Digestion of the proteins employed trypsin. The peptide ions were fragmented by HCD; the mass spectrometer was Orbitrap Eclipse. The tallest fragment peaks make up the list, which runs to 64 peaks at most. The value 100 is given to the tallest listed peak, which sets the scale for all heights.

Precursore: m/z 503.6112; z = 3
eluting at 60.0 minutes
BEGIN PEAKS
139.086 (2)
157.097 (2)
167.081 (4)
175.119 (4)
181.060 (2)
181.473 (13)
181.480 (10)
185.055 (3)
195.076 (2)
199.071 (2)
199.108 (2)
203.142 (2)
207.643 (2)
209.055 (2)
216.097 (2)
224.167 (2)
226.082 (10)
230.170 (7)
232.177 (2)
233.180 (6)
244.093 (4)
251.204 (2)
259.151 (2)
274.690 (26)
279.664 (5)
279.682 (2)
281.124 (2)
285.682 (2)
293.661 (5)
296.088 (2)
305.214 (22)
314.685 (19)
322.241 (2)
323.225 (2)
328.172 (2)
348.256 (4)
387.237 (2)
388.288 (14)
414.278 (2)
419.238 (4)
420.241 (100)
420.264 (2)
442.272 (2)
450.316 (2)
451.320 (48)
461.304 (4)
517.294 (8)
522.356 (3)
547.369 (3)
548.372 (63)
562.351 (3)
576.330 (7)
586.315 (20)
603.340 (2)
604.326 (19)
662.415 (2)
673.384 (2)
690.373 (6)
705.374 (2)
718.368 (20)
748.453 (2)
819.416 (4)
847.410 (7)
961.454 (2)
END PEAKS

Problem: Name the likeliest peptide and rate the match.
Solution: (+304.21)-DPSNENPK(+304.21) [near certain]

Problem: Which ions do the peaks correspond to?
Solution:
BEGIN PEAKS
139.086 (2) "n/a"
157.097 (2) "n/a"
167.081 (4) "n/a"
175.119 (4) "n/a"
181.060 (2) "n/a"
181.473 (13) "n/a"
181.480 (10) "n/a"
185.055 (3) "n/a"
195.076 (2) "n/a"
199.071 (2) "n/a"
199.108 (2) "n/a"
203.142 (2) "n/a"
207.643 (2) "n/a"
209.055 (2) "n/a"
216.097 (2) "int(NE-CO)"
224.167 (2) "n/a"
226.082 (10) "int(NE-H2O)"
230.170 (7) "n/a"
232.177 (2) "n/a"
233.180 (6) "n/a"
244.093 (4) "int(NE)"
251.204 (2) "n/a"
259.151 (2) "n/a"
274.690 (26) "y2++"
279.664 (5) "n/a"
279.682 (2) "n/a"
281.124 (2) "n/a"
285.682 (2) "n/a"
293.661 (5) "n/a"
296.088 (2) "n/a"
305.214 (22) "whole tag"
314.685 (19) "n/a"
322.241 (2) "n/a"
323.225 (2) "n/a"
328.172 (2) "n/a"
348.256 (4) "n/a"
387.237 (2) "n/a"
388.288 (14) "n/a"
414.278 (2) "n/a"
419.238 (4) "n/a"
420.241 (100) "b1"
420.264 (2) "n/a"
442.272 (2) "n/a"
450.316 (2) "n/a"
451.320 (48) "y1"
461.304 (4) "n/a"
517.294 (8) "b2"
522.356 (3) "n/a"
547.369 (3) "n/a"
548.372 (63) "y2"
562.351 (3) "n/a"
576.330 (7) "a3"
586.315 (20) "b3-H2O"
603.340 (2) "n/a"
604.326 (19) "b3"
662.415 (2) "y3"
673.384 (2) "n/a"
690.373 (6) "a4"
705.374 (2) "n/a"
718.368 (20) "b4"
748.453 (2) "n/a"
819.416 (4) "a5"
847.410 (7) "b5"
961.454 (2) "b6"
END PEAKS

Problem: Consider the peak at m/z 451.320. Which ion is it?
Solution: What appears at m/z 451.320 is y1, namely the last residue (K), charge 1+.

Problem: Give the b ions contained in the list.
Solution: b1, b2, b3, b4, b5 and b6.

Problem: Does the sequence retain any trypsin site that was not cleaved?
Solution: No, none.

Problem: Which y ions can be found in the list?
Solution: y1, y2 and y3.